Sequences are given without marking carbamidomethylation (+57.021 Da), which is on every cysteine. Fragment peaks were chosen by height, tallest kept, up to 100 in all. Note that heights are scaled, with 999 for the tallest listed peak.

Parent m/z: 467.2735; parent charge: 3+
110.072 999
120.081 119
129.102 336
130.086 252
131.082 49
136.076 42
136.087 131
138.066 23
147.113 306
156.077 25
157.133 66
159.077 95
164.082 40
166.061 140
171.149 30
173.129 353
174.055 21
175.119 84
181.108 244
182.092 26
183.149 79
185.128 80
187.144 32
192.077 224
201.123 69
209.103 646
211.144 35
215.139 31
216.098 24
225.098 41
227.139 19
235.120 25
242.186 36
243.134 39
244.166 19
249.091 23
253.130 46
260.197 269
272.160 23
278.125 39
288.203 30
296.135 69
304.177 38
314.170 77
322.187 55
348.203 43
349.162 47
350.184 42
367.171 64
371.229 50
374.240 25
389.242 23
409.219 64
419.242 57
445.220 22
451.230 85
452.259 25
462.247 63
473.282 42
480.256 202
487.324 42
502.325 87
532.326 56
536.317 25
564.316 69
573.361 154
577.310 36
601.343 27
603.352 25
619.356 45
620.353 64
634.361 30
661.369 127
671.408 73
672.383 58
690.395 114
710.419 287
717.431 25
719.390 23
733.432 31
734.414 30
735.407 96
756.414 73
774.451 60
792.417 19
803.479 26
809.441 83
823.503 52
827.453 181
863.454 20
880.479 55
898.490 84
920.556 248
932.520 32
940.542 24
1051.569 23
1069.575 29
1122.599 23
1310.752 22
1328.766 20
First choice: AHSALPLHALELK, probability 0.99
Elemental formula: C64H106N18O17
Monoisotopic mass: 1398.7983 Da
Error: +0.2 ppm
Observed mass: 1398.799 Da
Residues whose order the peaks leave open: none
Interpreted peaks:
  110.072 imm H
  129.102 y1-H2O
  130.086 y1-NH3
  131.082 internal-SA-CO
  147.113 y1
  157.133 internal-AL-CO
  159.077 internal-SA
  181.108 a2
  183.149 internal-LP-CO
  185.128 internal-AL
  209.103 b2
  211.144 internal-LP
  215.139 internal-LE-CO
  225.098 internal-HS
  242.186 y2-H2O
  243.134 internal-LE
  260.197 y2
  272.160 internal-SAL
  278.125 b3-H2O
  296.135 b3
  314.170 internal-ALE
  322.187 internal-LHA
  348.203 internal-PLH
  349.162 b4-H2O
  367.171 b4
  371.229 y3-H2O
  389.242 y3
  409.219 internal-HSAL
  419.242 internal-PLHA
  451.230 internal-HALE
  452.259 a5
  462.247 b5-H2O
  480.256 b5
  502.325 y4
  532.326 internal-PLHAL
  573.361 y5
  577.310 b6
  661.369 internal-PLHALE
  672.383 b7-H2O
  690.395 b7
  710.419 y6
  809.441 b8-H2O
  823.503 y7
  827.453 b8
  880.479 b9-H2O
  898.490 b9
  920.556 y8
  1122.599 b11-H2O
  1310.752 y12-H2O
  1328.766 y12

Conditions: Species listed for the study: Spodoptera frugiperda and Trichoplusia ni. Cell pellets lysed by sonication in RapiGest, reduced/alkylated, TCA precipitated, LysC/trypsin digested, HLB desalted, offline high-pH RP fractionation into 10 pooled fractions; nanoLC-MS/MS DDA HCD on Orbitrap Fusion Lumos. Proteins were subjected to digestion with trypsin. These are deconvoluted peaks, so an ion of higher charge, the precursor included, can appear at its 1+ m/z.